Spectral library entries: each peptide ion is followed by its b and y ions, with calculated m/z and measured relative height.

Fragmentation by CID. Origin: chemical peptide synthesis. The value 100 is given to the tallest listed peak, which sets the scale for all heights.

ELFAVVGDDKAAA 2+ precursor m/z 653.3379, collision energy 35
243.134 / 2 <b2>
360.224 / 1 <y4>
390.202 / 3 <b3>
461.239 / 5 <b4>
475.251 / 7 <y5>
532.275 / 9 <y11 2+>
537.777 / 7 <b10 2+>
560.308 / 29 <b5>
573.295 / 50 <b11 2+>
590.278 / 9 <y6>
608.814 / 100 <b12 2+>
647.299 / 7 <y7>
659.376 / 6 <b6>
716.398 / 6 <b7>
746.368 / 38 <y8>
831.425 / 2 <b8>
845.436 / 11 <y9>
916.473 / 8 <y10>
946.452 / 1 <b9>
1063.542 / 5 <y11>
1074.547 / 6 <b10>
1145.584 / 30 <b11>
1216.621 / 2 <b12>

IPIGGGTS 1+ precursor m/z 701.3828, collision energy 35
211.144 / 7 <b2>
324.228 / 19 <b3>
378.162 / 15 <y5>
381.250 / 13 <b4>
438.271 / 14 <b5>
491.246 / 13 <y6>
495.293 / 23 <b6>
588.299 / 100 <y7>
596.340 / 33 <b7>

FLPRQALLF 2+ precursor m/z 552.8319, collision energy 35
166.086 / 5 <y1>
261.160 / 12 <b2>
279.170 / 18 <y2>
392.254 / 2 <y3>
413.750 / 22 <b7 2+>
422.756 / 56 <y7 2+>
470.292 / 100 <b8 2+>
514.314 / 2 <b4>
642.372 / 1 <b5>
713.409 / 7 <b6>
826.493 / 39 <b7>
844.504 / 45 <y7>
939.577 / 18 <b8>

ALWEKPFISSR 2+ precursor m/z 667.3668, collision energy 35
349.183 / 4 <y3>
353.698 / 1 <y6 2+>
371.208 / 8 <b3>
417.745 / 7 <y7 2+>
462.267 / 2 <y4>
482.267 / 1 <y8 2+>
500.250 / 15 <b4>
575.306 / 32 <y9 2+>
609.336 / 4 <y5>
628.345 / 2 <b5>
631.848 / 4 <y10 2+>
706.388 / 100 <y6>
725.398 / 2 <b6>
834.483 / 27 <y7>
963.526 / 19 <y8>
985.551 / 2 <b8>
1149.605 / 6 <y9>

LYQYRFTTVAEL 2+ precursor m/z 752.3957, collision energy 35
261.145 / 5 <y2>
277.155 / 1 <b2>
332.182 / 23 <y3>
405.213 / 4 <b3>
431.250 / 7 <y4>
532.298 / 14 <y5>
537.274 / 1 <b8 2+>
550.293 / 6 <y9 2+>
568.277 / 4 <b4>
586.809 / 12 <b9 2+>
614.322 / 6 <y10 2+>
622.327 / 21 <b10 2+>
633.345 / 6 <y6>
686.848 / 66 <b11 2+>
695.854 / 9 <y11 2+>
724.378 / 27 <b5>
780.414 / 4 <y7>
871.446 / 9 <b6>
936.515 / 3 <y8>
972.494 / 29 <b7>
1073.542 / 22 <b8>
1099.578 / 7 <y9>
1172.610 / 100 <b9>
1227.637 / 4 <y10>
1243.647 / 40 <b10>
1372.690 / 2 <b11>

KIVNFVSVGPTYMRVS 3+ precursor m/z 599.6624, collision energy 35
205.118 / 3 <y2>
228.152 / 2 <b4 2+>
242.186 / 2 <b2>
246.634 / 2 <y4 2+>
328.165 / 3 <y5 2+>
341.255 / 5 <b3>
351.221 / 7 <b6 2+>
361.219 / 12 <y3>
378.689 / 2 <y6 2+>
394.737 / 5 <b7 2+>
427.215 / 100 <y7 2+>
444.271 / 9 <b8 2+>
455.298 / 33 <b4>
472.782 / 57 <b9 2+>
492.260 / 34 <y4>
505.260 / 18 <y9 2+>
521.308 / 8 <b10 2+>
548.776 / 14 <y10 2+>
571.832 / 46 <b11 2+>
602.366 / 3 <b5>
653.364 / 27 <b12 2+>
655.323 / 23 <y5>
671.845 / 4 <y12 2+>
701.434 / 20 <b6>
718.884 / 11 <b13 2+>
728.866 / 5 <y13 2+>
756.371 / 21 <y6>
778.401 / 9 <y14 2+>
788.466 / 19 <b7>
796.935 / 36 <b14 2+>
834.943 / 42 <y15 2+>
846.469 / 62 <b15 2+>
853.424 / 52 <y7>
887.535 / 44 <b8>
910.445 / 23 <y8>
944.556 / 51 <b9>
1009.514 / 2 <y9>
1096.546 / 3 <y10>
1142.657 / 1 <b11>

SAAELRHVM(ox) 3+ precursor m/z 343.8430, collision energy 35
159.076 / 12 <b2>
166.053 / 4 <y1>
201.594 / 2 <y3 2+>
265.122 / 2 <y2>
314.674 / 2 <b6 2+>
336.187 / 9 <y5 2+>
383.204 / 5 <b7 2+>
400.708 / 4 <y6 2+>
432.738 / 7 <b8 2+>
436.226 / 100 <y7 2+>
472.240 / 11 <b5>